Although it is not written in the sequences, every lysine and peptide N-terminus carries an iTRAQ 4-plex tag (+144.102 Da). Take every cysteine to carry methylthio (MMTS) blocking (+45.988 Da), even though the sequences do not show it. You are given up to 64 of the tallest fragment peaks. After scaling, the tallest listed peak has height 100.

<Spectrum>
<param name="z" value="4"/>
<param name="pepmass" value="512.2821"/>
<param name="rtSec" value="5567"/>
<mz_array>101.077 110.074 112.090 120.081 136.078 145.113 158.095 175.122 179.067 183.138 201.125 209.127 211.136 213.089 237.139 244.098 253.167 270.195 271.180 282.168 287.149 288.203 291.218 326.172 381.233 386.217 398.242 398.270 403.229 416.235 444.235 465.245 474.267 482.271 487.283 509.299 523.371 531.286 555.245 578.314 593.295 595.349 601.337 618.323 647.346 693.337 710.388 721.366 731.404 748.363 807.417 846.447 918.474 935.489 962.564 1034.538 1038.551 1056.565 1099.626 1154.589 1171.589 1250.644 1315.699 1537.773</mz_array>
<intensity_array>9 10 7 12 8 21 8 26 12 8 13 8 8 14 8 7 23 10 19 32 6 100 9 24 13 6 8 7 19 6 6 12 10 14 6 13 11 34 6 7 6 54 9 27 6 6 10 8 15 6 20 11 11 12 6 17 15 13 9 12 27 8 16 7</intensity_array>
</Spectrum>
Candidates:
#1 HVQPDLRPLDLSGADLR, probability 99%
Modified residues: only the fixed ones
Formula: C86[13C]3H148N27[15N]O27
Theoretical neutral mass: 2045.1140 Da
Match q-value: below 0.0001
Organism: Acidithiobacillus ferrooxidans
Neutral mass: 2045.099 Da
Peaks accounted for: {"Imm-H": 110.074, "y1-NH3": 158.095, "y1": 175.122, "y2-NH3": 271.180, "b1": 282.168, "y2": 288.203, "internal PDL": 326.172, "b2": 381.233, "y3": 403.229, "y4": 474.267, "internal PDLR": 482.271, "b3": 509.299, "y5": 531.286, "y6": 618.323, "b5": 721.366, "y7": 731.404, "y8": 846.447, "y10-H2O": 1038.551, "y10": 1056.565, "b10": 1315.699}

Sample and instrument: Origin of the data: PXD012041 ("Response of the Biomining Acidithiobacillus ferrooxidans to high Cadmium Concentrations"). The biological source of the sample is Acidithiobacillus ferrooxidans ATCC 53993. Experimental condition: strain: ATCC 53993; material: cells; itraq mix: control (114), adapted to 100 mM CdSO4 (115), 60 min shock in 75 mM CdSO4 (116). Peptides were generated by digestion with trypsin. Source instrument: TripleTOF 5600.